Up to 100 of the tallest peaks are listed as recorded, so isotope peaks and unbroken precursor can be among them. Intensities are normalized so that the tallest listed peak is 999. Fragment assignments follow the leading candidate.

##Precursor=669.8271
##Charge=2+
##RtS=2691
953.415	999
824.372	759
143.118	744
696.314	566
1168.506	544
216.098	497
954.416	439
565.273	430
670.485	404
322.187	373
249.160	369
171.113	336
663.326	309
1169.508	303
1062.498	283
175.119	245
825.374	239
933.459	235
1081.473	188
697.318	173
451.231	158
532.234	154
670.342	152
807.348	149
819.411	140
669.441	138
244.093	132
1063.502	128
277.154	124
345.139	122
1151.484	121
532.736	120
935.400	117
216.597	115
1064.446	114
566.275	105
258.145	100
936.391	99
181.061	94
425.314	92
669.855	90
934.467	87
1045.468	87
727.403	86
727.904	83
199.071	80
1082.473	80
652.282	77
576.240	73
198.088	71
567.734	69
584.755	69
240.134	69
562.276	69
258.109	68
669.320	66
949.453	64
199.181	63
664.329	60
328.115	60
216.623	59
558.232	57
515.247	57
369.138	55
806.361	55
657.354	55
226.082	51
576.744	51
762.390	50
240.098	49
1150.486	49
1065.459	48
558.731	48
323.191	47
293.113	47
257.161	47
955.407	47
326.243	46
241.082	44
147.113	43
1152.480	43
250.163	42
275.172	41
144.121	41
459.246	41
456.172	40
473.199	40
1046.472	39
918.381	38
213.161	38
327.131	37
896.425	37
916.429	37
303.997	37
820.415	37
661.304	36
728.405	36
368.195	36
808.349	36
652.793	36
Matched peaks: 175.12 = y1, 562.28 = y4, 663.33 = y5, 762.39 = y6, 819.41 = y7, 933.46 = y8, 1062.50 = y9, 277.15 = b2, 916.43 = y8-NH3, 1045.47 = y9-NH3, 249.16 = a2, 661.30 = prec-NH3(2+), 250.16 = a2+i, 664.33 = y5+i, 820.42 = y7+i, 934.47 = y8+i, 1046.47 = y9-NH3+i, 1063.50 = y9+i
Suggested sequence: LYENGVTNC[Carbamidomethyl]LR
Certainty: very strong, 99%
Also possible: none
Elemental formula: C56H91N17O19S
Theoretical neutral mass: 1337.6398 Da
Bonds covered: 7 of 10
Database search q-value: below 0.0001
Taxon: Bos taurus
Measured neutral mass: 1337.640 Da
Order not shown by the fragments: L1-Y2, N8-L10
Likely co-fragmented peptide: GISQEQMNEFR/2 at m/z 669.81, with 171.11 = b2, 258.15 = b3, 322.19 = y2, 451.23 = y3, 515.25 = b5, 565.27 = y4, 696.31 = y5, 824.37 = y6, 953.42 = y7, 1081.47 = y8, 1168.51 = y9

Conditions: Sample species: Bos taurus. Sample conditions: material: testes parenchyma. Peptides were produced with trypsin as the protease. Instrument used: Q Exactive. Fragmentation used: HCD.